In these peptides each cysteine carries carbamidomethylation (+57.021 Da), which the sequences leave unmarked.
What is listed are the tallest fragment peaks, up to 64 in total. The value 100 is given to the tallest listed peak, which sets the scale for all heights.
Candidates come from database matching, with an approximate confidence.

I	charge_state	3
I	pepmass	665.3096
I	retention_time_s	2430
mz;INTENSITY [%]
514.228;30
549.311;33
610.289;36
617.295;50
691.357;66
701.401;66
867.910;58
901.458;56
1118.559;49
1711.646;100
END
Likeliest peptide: M[Oxidation]LEEIEHEFEAASDSLK (low)
Observed mass: 1992.907 Da
Fragment matches: 514.23 = b(8)^2+, 617.30 = y(11)^2+, 691.36 = y(7)

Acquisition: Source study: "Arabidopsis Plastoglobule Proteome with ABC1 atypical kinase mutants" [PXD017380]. Species of origin: Arabidopsis thaliana. Recorded for this sample: strain: Col-0; time: 2.5 weeks growth; medium: soil, 16 hour photoperiod. The proteins underwent trypsin digestion. Tandem mass spectra were obtained on Q Exactive.